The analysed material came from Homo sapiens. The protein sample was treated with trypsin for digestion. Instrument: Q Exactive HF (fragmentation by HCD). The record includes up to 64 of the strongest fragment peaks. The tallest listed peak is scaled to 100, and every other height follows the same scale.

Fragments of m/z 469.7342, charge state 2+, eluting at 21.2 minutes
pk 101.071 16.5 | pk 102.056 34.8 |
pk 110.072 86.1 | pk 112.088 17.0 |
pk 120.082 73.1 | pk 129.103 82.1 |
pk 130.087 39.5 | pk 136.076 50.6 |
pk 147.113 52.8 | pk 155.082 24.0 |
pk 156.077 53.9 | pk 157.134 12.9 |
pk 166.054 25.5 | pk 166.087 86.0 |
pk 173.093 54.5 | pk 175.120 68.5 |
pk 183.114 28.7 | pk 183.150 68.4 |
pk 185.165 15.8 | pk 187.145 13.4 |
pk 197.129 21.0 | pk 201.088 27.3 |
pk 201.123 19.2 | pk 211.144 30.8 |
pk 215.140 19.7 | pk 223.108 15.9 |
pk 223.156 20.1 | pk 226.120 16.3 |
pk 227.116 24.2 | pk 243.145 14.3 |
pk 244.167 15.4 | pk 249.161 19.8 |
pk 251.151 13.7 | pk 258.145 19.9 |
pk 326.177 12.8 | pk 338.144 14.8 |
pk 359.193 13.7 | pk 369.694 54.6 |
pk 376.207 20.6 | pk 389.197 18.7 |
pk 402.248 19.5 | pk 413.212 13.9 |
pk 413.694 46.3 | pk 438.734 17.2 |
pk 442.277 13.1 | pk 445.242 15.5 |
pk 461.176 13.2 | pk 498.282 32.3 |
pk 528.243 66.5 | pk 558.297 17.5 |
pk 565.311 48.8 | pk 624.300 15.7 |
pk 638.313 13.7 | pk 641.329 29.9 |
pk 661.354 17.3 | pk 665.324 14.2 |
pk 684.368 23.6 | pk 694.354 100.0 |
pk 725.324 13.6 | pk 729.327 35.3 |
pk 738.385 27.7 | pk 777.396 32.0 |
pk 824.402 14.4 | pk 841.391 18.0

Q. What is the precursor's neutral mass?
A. 937.454 Da; that is (m/z − 1.00728) times 2.

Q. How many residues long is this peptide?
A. 9 residues.

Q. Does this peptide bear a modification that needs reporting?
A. Yes. To be listed: deamidation on N5.

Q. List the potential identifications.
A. AEPLN(+0.98)SVAH, 0.98

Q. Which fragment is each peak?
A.
mz,ion
110.072,Imm-H
528.243,y5
369.694,y7(2+)
173.093,a2
156.077,y1
102.056,Imm-E
641.329,y6
738.385,y7
201.088,b2
227.116,y2
258.145,int SVA
624.300,y6-NH3
413.212,y4